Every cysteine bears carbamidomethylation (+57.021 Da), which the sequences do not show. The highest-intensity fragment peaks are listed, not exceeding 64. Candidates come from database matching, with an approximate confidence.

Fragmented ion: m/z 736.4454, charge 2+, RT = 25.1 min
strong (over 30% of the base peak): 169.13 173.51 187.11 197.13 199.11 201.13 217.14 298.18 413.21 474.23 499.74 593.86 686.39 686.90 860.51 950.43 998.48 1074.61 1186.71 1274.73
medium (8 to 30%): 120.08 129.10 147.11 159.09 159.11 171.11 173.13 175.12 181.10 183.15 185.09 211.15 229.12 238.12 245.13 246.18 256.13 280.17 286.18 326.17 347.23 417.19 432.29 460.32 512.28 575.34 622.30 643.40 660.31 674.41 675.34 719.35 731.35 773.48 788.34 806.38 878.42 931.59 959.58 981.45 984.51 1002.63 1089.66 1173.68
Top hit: SVVPSASSLVITALK
Probability: 99%
Could also be: none
Mods: none; Molecular formula: C66H118N16O21; Monoisotopic mass: 1470.8657 Da; Precursor mass error: +7.1 ppm; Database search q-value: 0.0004; Protein match: Large ribosomal subunit protein uL11A (RPL12A, P0CX53); Taxon: Saccharomyces cerevisiae; Cleavage: one end was not made by the enzyme; Residues whose order the peaks leave open: S1-V2, S7-I11, T12-L14
Explained peaks:
129.10 y1-H2O+
147.11 y1+
159.11 a2+
187.11 b2+
238.12 internal-PSA-H2O
256.13 internal-PSA
286.18 b3+
432.29 y4+
593.86 y12++
643.40 y13++
931.59 y9+
1002.63 y10+
1089.66 y11+
1186.71 y12+

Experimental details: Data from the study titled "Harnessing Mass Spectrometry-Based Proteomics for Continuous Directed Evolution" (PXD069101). Biological source: Saccharomyces cerevisiae. Proteolysis was carried out with trypsin. How were the ions fragmented? By HCD.